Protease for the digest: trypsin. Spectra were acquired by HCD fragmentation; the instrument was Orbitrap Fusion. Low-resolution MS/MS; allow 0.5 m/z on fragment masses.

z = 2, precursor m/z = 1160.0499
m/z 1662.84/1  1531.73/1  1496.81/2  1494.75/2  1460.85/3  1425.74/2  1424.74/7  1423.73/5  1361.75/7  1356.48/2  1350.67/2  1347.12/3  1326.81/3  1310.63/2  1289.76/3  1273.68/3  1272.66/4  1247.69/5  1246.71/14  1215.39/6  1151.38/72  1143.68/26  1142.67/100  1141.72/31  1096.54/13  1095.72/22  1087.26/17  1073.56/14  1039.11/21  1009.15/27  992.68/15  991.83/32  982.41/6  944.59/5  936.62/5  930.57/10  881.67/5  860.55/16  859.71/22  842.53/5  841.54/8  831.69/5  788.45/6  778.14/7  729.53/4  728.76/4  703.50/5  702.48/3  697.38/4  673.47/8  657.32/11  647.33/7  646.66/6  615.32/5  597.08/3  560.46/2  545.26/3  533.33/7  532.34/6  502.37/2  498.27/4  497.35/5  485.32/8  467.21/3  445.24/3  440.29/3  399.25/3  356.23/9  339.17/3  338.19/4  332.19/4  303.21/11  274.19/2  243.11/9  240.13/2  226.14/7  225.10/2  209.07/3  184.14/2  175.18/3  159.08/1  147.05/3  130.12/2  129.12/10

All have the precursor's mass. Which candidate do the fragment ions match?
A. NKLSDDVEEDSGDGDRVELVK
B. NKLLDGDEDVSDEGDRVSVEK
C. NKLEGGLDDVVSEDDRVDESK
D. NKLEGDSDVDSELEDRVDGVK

D, namely NKLEGDSDVDSELEDRVDGVK.

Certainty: high
Assignments:
147.05	y1 +K
303.21	y3 +GV
673.47	y6 +RVD
788.45	y7 +D
1246.71	y11
1361.75	y12 +D
1460.85	y13 +V
1662.84	y15 +SD
982.41	y18++ +EGD
1039.11	y19++ +L
243.11	b2 +NK
356.23	b3 +L
485.32	b4 +E
657.32	b6 +GD
1073.56	b10
1531.73	b14
1009.15	b18++
1087.26	b20++ +GV
129.12	y1-H2O
225.10	b2-H2O
226.14	b2-NH3
338.19	b3-H2O
841.54	b8-H2O
1272.66	b12-NH3
930.57	a9
1142.67	y10-NH3 or b11-H2O
1151.38	parent-H2O++
1247.69	y11 iso1
1273.68	b12-NH3 iso1